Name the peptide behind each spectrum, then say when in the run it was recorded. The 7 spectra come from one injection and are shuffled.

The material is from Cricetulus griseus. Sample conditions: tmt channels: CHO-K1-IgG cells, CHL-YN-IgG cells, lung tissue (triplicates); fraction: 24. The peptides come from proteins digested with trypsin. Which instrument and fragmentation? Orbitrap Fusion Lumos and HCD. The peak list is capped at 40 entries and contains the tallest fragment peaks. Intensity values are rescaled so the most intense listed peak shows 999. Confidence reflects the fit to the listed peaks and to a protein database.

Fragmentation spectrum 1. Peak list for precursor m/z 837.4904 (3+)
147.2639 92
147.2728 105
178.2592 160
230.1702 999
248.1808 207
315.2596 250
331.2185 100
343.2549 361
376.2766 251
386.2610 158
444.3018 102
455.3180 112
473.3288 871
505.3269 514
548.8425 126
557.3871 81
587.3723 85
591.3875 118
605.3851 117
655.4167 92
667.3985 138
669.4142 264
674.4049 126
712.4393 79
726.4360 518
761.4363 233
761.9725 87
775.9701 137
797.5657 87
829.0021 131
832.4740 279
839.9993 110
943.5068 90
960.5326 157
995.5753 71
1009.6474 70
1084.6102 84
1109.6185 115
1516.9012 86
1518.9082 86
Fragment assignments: 230.1702 [intact tag]; 473.3288 [y(2)]; 726.4360 [b(9)^2]; 505.3269 [b(5)^2]; 343.2549 [b(1)]; 832.4740 [y(6)]; 669.4142 [b(8)^2]; 376.2766 [y(1)]; 315.2596 [a(1)]; 761.4363 [y(5)]; 960.5326 [y(7)]; 667.3985 [internal PK(+229.16)PD]; 775.9701 [b(10)^2]; 548.8425 [b(6)^2]; 674.4049 [y(4)]; 605.3851 [b(7)^2]; 455.3180 [y(2)-18]; 839.9993 [b(11)^2]; 943.5068 [y(7)-17]; 797.5657 [b(3)]; 587.3723 [y(3)]; 1084.6102 [y(16)^2]; 1009.6474 [b(5)]
Interpretation: (+229.16)-LPK(+229.16)PDSLQNVQASSNPK(+229.16) (near certain)
RT: 49.7 min

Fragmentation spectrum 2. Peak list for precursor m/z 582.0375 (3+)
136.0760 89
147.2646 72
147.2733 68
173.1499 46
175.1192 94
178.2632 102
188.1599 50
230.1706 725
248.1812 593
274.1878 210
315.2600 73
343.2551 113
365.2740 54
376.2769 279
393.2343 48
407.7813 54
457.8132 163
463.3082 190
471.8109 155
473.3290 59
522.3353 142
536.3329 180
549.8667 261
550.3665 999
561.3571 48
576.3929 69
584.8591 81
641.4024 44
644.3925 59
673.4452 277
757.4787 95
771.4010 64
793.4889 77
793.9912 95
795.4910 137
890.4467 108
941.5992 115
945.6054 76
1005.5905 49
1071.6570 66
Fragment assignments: 230.1706 [intact tag]; 376.2769 [y(1)]; 673.4452 [y(4)]; 463.3082 [y(2)]; 536.3329 [b(6)^2]; 471.8109 [b(5)^2]; 584.8591 [b(7)^2]; 576.3929 [y(3)]; 1071.6570 [b(6)]; 407.7813 [b(4)^2]; 393.2343 [y(5)-17^2]; 641.4024 [b(8)^2]
Interpretation: (+229.16)-K(+229.16)GLGQEPLSK(+229.16) (near certain)
RT: 42.8 min

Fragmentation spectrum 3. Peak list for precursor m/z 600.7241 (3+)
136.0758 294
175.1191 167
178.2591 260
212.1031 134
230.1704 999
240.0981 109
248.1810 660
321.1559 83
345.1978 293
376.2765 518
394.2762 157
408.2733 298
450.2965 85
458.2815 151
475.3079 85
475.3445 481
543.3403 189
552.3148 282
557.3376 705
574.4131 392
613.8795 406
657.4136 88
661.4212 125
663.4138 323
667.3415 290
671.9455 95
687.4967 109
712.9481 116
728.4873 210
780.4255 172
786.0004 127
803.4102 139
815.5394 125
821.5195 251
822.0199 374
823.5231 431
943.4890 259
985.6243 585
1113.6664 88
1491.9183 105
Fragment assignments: 230.1704 [intact tag]; 557.3376 [b(6)^2]; 985.6243 [y(7)]; 376.2765 [y(1)]; 475.3445 [y(2)]; 613.8795 [b(7)^2]; 574.4131 [y(3)]; 663.4138 [b(8)^2]; 408.2733 [b(3)^2]; 345.1978 [b(1)]; 728.4873 [y(9)^2]; 458.2815 [b(2)]; 815.5394 [b(3)]; 712.9481 [b(9)^2]; 687.4967 [y(4)]; 671.9455 [y(8)^2]; 1113.6664 [b(6)]
Interpretation: (+229.16)-DLK(+229.16)PSNIVVK(+229.16) (near certain)
RT: 51.0 min

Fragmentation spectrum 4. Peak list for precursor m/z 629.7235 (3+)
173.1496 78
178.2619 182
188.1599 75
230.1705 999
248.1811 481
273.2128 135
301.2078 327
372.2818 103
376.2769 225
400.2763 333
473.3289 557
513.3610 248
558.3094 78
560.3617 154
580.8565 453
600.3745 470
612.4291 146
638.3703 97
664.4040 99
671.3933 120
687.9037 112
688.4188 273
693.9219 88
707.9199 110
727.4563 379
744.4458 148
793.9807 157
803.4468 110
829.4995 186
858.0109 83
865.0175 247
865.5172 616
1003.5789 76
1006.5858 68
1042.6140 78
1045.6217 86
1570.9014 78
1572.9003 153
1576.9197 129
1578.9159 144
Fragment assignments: 230.1705 [intact tag]; 473.3289 [y(2)]; 600.3745 [b(7)^2]; 580.8565 [y(6)^2]; 727.4563 [b(5)]; 400.2763 [b(2)]; 301.2078 [b(1)]; 688.4188 [y(4)]; 513.3610 [b(3)]; 376.2769 [y(1)]; 793.9807 [y(10)^2]; 560.3617 [y(3)]; 744.4458 [y(9)^2]; 612.4291 [b(4)]; 273.2128 [a(1)]; 671.3933 [y(4)-17]; 687.9037 [y(8)^2]; 707.9199 [b(9)^2]; 803.4468 [y(5)]; 372.2818 [a(2)]; 664.4040 [b(8)^2]; 638.3703 [y(7)^2]
Interpretation: (+229.16)-AVLVDK(+229.16)DQSPK(+229.16) (near certain)
RT: 43.3 min

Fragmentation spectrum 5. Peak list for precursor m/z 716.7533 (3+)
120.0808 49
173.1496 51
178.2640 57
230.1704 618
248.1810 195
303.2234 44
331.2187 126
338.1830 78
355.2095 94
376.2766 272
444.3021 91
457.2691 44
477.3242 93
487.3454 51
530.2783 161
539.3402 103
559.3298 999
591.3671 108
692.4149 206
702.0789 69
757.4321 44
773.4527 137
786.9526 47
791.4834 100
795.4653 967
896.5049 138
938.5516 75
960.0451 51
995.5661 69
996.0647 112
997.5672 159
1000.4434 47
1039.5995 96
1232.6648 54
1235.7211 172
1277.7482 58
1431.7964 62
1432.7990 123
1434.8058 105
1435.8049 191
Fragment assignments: 559.3298 [b(3)]; 795.4653 [y(12)^2]; 230.1704 [intact tag]; 376.2766 [y(1)]; 692.4149 [y(4)]; 1235.7211 [y(9)]; 896.5049 [b(6)-17]; 331.2187 [b(1)]; 591.3671 [y(3)]; 791.4834 [y(5)]; 1039.5995 [y(7)]; 355.2095 [internal PTR]; 477.3242 [y(2)]; 444.3021 [b(2)]; 938.5516 [y(6)]; 120.0808 [Imm-F]; 786.9526 [y(12)-17^2]; 303.2234 [a(1)]; 457.2691 [b(6)^2]; 757.4321 [b(5)]
Interpretation: (+229.16)-TLDPTRPVTFVTNTK(+229.16) (near certain)
RT: 56.4 min

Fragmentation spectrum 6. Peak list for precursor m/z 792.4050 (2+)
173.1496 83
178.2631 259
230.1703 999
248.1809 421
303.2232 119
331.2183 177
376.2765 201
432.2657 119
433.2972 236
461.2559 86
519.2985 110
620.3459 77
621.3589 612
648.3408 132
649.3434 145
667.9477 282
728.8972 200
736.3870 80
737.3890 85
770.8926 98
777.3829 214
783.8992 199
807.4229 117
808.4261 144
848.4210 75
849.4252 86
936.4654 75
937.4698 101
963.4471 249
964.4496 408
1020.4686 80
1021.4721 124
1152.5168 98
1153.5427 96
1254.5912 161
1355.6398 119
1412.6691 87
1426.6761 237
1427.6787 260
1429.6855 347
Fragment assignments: 230.1703 [intact tag]; 621.3589 [y(4)]; 963.4471 [b(7)]; 433.2972 [y(2)]; 777.3829 [b(5)]; 376.2765 [y(1)]; 331.2183 [b(1)]; 648.3408 [b(4)]; 303.2232 [a(1)]; 432.2657 [b(2)]; 807.4229 [y(6)]; 519.2985 [b(3)]; 1020.4686 [b(8)]; 736.3870 [y(5)]; 620.3459 [a(4)]; 848.4210 [b(6)]; 936.4654 [y(7)]
Interpretation: (+229.16)-TTSEEADGMGK(+229.16) (near certain)
RT: 34.0 min

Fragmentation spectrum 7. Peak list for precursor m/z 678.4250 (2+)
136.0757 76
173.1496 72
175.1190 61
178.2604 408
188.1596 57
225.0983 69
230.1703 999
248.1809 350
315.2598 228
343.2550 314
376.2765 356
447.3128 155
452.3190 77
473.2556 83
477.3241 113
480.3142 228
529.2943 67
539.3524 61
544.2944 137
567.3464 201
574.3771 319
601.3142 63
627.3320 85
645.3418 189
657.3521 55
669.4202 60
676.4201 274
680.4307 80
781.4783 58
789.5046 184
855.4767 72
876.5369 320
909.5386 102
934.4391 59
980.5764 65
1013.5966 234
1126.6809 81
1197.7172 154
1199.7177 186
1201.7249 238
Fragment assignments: 230.1703 [intact tag]; 376.2765 [y(1)]; 876.5369 [y(6)]; 343.2550 [b(1)]; 676.4201 [y(4)]; 1013.5966 [y(7)]; 480.3142 [b(2)]; 315.2598 [a(1)]; 567.3464 [b(3)]; 789.5046 [y(5)]; 447.3128 [y(2)]; 909.5386 [b(6)]; 680.4307 [b(4)]; 452.3190 [a(2)]; 225.0983 [internal HS]; 980.5764 [b(7)]; 539.3524 [a(3)]; 669.4202 [parent-18^2]; 781.4783 [b(5)]
Interpretation: (+229.16)-LHSLTQAK(+229.16) (near certain)
RT: 38.9 min